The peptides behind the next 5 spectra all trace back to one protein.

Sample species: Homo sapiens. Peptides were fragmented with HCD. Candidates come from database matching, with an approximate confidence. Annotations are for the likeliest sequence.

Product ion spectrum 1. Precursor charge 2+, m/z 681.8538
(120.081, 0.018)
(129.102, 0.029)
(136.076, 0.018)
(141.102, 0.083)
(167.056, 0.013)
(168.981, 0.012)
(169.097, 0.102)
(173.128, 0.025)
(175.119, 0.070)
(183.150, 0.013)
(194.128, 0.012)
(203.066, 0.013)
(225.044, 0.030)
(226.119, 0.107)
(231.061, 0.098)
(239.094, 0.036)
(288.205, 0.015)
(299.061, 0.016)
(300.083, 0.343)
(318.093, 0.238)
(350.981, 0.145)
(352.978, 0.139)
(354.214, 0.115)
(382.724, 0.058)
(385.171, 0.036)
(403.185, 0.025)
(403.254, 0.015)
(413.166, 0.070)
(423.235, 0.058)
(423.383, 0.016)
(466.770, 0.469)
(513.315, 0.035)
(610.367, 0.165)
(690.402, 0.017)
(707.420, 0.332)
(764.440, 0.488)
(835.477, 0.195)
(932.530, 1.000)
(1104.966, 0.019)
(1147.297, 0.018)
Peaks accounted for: int(PA-CO) = 141.102; int(PA) = 169.097; y1 = 175.119; a2 = 203.066; int(PQ) = 226.119; b2 = 231.061; y2 = 288.205; b3-H2O = 300.083; b3 = 318.093; y6++ = 354.214; y7++ = 382.724; b4-H2O = 413.166; y9++ = 466.770; y4 = 513.315; y5 = 610.367; y6 = 707.420; y7 = 764.440; y8 = 835.477; y9 = 932.530
Best candidate: DDSLPAGPPPQIR (confidence 0.99)

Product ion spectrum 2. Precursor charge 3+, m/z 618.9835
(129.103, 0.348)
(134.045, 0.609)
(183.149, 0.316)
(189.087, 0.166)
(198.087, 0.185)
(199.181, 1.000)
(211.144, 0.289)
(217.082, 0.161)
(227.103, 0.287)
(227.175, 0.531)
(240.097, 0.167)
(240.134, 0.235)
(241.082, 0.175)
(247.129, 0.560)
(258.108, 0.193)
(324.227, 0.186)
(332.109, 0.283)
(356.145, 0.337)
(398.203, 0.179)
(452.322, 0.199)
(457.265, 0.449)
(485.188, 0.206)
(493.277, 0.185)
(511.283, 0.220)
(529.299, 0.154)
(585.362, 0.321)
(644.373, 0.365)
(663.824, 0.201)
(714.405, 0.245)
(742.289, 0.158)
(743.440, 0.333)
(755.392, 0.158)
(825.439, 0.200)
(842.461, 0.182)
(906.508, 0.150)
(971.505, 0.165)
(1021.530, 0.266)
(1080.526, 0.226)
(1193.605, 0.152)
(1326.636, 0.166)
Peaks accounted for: y1 = 134.045; int(PI-CO) = 183.149; a2 = 199.181; int(PI) = 211.144; int(PE) = 227.103; b2 = 227.175; int(EQ-H2O) = 240.097; y2 = 247.129; int(EQ) = 258.108; int(PIL) = 324.227; int(PEE) = 356.145; int(KPIL) = 452.322; y4 = 457.265; int(PEEE) = 485.188; b6-H2O = 511.283; b6 = 529.299; y5 = 585.362; y11++ = 663.824; y6 = 714.405; int(PEEEQE) = 742.289; b8 = 755.392; y7-NH3 = 825.439; y7 = 842.461; y8 = 971.505; y11 = 1326.636
Best candidate: ILGSASPEEEQEKPILD (confidence 0.99)

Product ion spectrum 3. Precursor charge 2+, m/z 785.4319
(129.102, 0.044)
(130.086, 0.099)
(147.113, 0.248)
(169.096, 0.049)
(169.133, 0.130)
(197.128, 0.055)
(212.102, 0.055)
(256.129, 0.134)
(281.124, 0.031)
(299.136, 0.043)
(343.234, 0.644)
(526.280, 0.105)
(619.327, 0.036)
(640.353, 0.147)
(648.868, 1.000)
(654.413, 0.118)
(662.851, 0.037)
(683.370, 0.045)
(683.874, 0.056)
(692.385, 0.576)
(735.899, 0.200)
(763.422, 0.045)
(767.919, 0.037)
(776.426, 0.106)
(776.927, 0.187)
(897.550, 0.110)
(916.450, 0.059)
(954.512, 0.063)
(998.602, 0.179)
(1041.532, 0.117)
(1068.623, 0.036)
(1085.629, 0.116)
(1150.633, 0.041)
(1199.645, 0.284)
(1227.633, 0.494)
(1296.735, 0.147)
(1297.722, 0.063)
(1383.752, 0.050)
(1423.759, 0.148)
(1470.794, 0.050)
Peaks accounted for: y1-H2O = 129.102; y1-NH3 = 130.086; y1 = 147.113; b2-H2O = 169.096; int(PV-CO) = 169.133; int(PV) = 197.128; int(PN) = 212.102; b3-H2O = 256.129; int(SPN-H2O) = 281.124; int(SPN) = 299.136; y3 = 343.234; y12-NH3++ = 640.353; y12++ = 648.868; y6 = 654.413; b13++ = 662.851; y13-H2O++ = 683.370; y13-NH3++ = 683.874; y13++ = 692.385; y14++ = 735.899; prec-H2O++ = 776.426; prec-NH3++ = 776.927; y8 = 897.550; b9 = 916.450; y9 = 998.602; y10 = 1085.629; a12 = 1199.645; b12 = 1227.633; y12 = 1296.735; y13 = 1383.752; b14 = 1423.759; y14 = 1470.794
Best candidate: VSSPNSTSRPTLPVK (confidence 0.99)

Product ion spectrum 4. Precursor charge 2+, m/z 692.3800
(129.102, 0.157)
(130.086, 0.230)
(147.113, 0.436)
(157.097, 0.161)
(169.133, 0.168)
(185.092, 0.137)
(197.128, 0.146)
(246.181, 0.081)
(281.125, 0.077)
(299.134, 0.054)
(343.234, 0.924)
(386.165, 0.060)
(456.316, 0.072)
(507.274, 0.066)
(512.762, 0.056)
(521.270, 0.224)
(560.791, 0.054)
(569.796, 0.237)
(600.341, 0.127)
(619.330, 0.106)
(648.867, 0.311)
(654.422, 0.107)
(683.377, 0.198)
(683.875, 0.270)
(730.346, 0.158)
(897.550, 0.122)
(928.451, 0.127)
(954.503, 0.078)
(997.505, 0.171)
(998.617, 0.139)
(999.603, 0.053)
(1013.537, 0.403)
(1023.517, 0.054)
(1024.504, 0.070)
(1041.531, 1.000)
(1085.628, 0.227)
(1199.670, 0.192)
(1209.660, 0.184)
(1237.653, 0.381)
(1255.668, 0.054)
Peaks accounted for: y1-H2O = 129.102; y1-NH3 = 130.086; y1 = 147.113; a2 = 157.097; int(PV-CO) = 169.133; b2 = 185.092; int(PV) = 197.128; y2 = 246.181; b3-H2O = 281.125; b3 = 299.134; y3 = 343.234; b4 = 386.165; y4 = 456.316; b10-NH3++ = 512.762; b10++ = 521.270; b11-H2O++ = 560.791; b11++ = 569.796; y11++ = 600.341; b12++ = 619.330; y12++ = 648.867; y6 = 654.422; prec-H2O++ = 683.377; prec-NH3++ = 683.875; b7 = 730.346; y8 = 897.550; b9 = 928.451; a10 = 1013.537; b10-H2O = 1023.517; b10-NH3 = 1024.504; b10 = 1041.531; y10 = 1085.628; y11 = 1199.670; a12 = 1209.660; b12 = 1237.653
Best candidate: SPNSTSRPTLPVK (confidence 0.99)

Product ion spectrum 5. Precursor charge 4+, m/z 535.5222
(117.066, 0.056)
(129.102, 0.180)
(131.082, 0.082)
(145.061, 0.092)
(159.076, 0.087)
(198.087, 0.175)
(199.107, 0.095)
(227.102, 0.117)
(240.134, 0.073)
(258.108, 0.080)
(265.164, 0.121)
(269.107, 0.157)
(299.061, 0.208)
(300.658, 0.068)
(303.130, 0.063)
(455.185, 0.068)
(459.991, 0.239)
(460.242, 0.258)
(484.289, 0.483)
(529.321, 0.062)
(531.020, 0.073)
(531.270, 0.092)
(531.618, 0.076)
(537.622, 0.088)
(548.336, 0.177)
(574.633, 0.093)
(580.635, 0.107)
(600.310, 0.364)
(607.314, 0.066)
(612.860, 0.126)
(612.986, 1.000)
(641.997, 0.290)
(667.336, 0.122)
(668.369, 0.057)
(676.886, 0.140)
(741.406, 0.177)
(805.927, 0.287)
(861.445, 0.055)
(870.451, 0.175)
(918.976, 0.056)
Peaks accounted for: a2 = 117.066; int(SA-CO) = 131.082; b2 = 145.061; int(SA) = 159.076; b3-H2O = 198.087; int(PT) = 199.107; int(PE) = 227.102; int(EQ) = 258.108; y4++ = 265.164; b4 = 303.130; y8++ = 484.289; y4 = 529.321; prec-H2O++++ = 531.020; prec-NH3++++ = 531.270; y13+++ = 537.622; y9++ = 548.336; y14+++ = 580.635; y10++ = 612.860; y15+++ = 612.986; y16+++ = 641.997; y11-NH3++ = 668.369; y11++ = 676.886; y12++ = 741.406; y13++ = 805.927; y14-H2O++ = 861.445; y14++ = 870.451; y15++ = 918.976
Best candidate: GSASPEEEQEKPILDRPTR (confidence 0.99)

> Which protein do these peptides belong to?
SUZ RNA-binding domain-containing (SZRD1, Q7Z422).

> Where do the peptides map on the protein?
DDSLPAGPPPQIR (49-61), VSSPNSTSRPTLPVK (72-86), SPNSTSRPTLPVK (74-86), ILGSASPEEEQEKPILD (102-118), GSASPEEEQEKPILDRPTR (104-122).

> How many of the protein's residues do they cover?
49 of 152 residues, which is 32%.